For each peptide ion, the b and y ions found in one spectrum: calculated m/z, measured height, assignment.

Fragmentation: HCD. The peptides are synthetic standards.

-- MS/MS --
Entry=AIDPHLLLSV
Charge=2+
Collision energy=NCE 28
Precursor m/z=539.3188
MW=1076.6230
Ion m/z,Relative intensity,Annotation
205.118,1.00,y2+
760.435,0.54,b7+
873.519,0.47,b8+
778.482,0.39,y7+
185.128,0.37,b2+
118.086,0.35,y1+
893.509,0.29,y8+
647.351,0.22,b6+
960.551,0.19,b9+
300.155,0.14,b3+
681.429,0.14,y6+
318.202,0.06,y3+
534.267,0.06,b5+
380.721,0.03,b7++
480.779,0.02,b9++
503.800,0.01,y9++

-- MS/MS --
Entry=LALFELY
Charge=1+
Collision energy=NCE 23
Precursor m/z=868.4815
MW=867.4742
Ion m/z,Relative intensity,Annotation
574.324,1.00,b5+
687.408,0.85,b6+
298.213,0.27,b3+
445.281,0.21,b4+
571.276,0.14,y4+
684.360,0.10,y5+
295.165,0.08,y2+
424.208,0.07,y3+

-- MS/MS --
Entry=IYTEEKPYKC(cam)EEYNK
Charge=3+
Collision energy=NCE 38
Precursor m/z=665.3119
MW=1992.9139
Ion m/z,Relative intensity,Annotation
1230.546,1.00,y9+
261.156,0.62,y2+
842.335,0.43,y6+
277.155,0.34,b2+
147.113,0.33,y1+
424.219,0.32,y3+
859.391,0.22,y13++
615.777,0.19,y9++
682.304,0.19,y5+
553.262,0.18,y4+
679.824,0.18,y10++
1133.493,0.12,y8+
744.345,0.10,y11++
940.922,0.08,y14++
1358.641,0.08,y10+
567.250,0.07,y8++
808.867,0.06,y12++
378.202,0.04,b3+
1487.683,0.04,y11+
485.719,0.03,y7++
924.411,0.01,b14++
1616.726,0.01,y12+

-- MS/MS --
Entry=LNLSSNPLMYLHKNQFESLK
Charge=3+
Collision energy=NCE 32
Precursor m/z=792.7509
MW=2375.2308
Ion m/z,Relative intensity,Annotation
228.134,1.00,b2+
874.464,0.63,y14++
1018.517,0.51,y17++
1075.059,0.38,y18++
975.001,0.29,y16++
1130.595,0.26,y9+
865.441,0.25,y7+
931.485,0.18,y15++
993.536,0.15,y8+
1243.679,0.15,y10+
147.113,0.14,y1+
347.229,0.14,y3+
1406.743,0.13,y11+
769.395,0.12,y12++
1132.081,0.10,y19++
1537.783,0.10,y12+
341.218,0.08,b3+
623.340,0.08,y5+
703.875,0.07,y11++
565.801,0.06,y9++
476.271,0.05,y4+
260.197,0.04,y2+
629.325,0.04,b6+
751.398,0.04,y6+
825.937,0.04,y13++
1115.570,0.04,b19++
1747.920,0.04,y14+
428.250,0.03,b4+
970.503,0.03,b9+

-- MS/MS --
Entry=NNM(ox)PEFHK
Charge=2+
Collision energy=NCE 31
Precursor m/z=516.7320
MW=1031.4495
Ion m/z,Relative intensity,Annotation
657.336,1.00,y5+
229.093,0.40,b2+
376.129,0.21,b3+
804.371,0.20,y6+
284.172,0.17,y2+
431.240,0.14,y3+
147.113,0.11,y1+
402.689,0.10,y6++
459.711,0.10,y7++
560.283,0.05,y4+
329.171,0.04,y5++
886.351,0.02,b7+
918.414,0.02,y7+

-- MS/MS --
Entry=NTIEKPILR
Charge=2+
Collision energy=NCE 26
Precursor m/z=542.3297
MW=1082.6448
Ion m/z,Relative intensity,Annotation
755.477,1.00,y6+
498.340,0.71,y4+
434.784,0.60,y7++
868.561,0.53,y7+
626.435,0.47,y5+
216.098,0.46,b2+
485.308,0.38,y8++
458.225,0.20,b4+
329.182,0.17,b3+
175.119,0.11,y1+
909.540,0.05,b8+
378.242,0.03,y6++
288.203,0.02,y2+
313.721,0.02,y5++
586.320,0.02,b5+
969.609,0.02,y8+

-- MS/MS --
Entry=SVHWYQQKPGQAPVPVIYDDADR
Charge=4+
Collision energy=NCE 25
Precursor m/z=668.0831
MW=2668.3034
Ion m/z,Relative intensity,Annotation
803.910,1.00,b14++
754.300,0.61,y6+
532.256,0.51,y9++
901.970,0.46,b16++
705.849,0.36,b12++
867.384,0.36,y7+
591.237,0.29,y5+
1063.505,0.19,y9+
958.513,0.14,b17++
476.210,0.11,y4+
377.654,0.10,y6++
503.253,0.10,b13+++
434.196,0.07,y7++
966.453,0.07,y8+
470.902,0.06,b12+++
324.167,0.05,b3+
361.183,0.05,y3+
929.426,0.05,b7+
510.246,0.04,b4+
568.627,0.04,b15+++
670.331,0.04,b11++
673.309,0.04,b5+
175.119,0.03,y1+
536.276,0.03,b14+++
801.368,0.03,b6+
1057.521,0.02,b8+
1097.558,0.02,b19++
852.436,0.01,b15++

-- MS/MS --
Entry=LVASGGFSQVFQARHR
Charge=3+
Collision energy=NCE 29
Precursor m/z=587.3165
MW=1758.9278
Ion m/z,Relative intensity,Annotation
774.395,1.00,y14++
738.876,0.28,y13++
213.160,0.14,b2+
695.360,0.12,y12++
823.929,0.07,y15++
666.850,0.05,y11++
175.119,0.03,y1+
564.805,0.03,y9++
284.197,0.02,b3+
638.339,0.02,y10++

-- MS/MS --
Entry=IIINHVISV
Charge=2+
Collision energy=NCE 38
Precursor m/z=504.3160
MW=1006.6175
Ion m/z,Relative intensity,Annotation
205.118,1.00,y2+
591.361,0.72,b5+
227.175,0.63,b2+
690.430,0.61,b6+
118.086,0.54,y1+
554.330,0.14,y5+
454.302,0.10,b4+
296.184,0.09,b5++
781.457,0.08,y7+
668.373,0.05,y6+
803.514,0.05,b7+
340.259,0.04,b3+
345.719,0.04,b6++
894.541,0.03,y8+

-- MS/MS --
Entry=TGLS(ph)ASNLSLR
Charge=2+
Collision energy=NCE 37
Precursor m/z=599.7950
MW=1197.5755
Ion m/z,Relative intensity,Annotation
689.394,1.00,y6+
175.119,0.70,y1+
760.431,0.46,y7+
375.235,0.38,y3+
159.076,0.37,b2+
602.362,0.33,y5+
488.319,0.23,y4+
288.203,0.18,y2+
927.430,0.06,y8+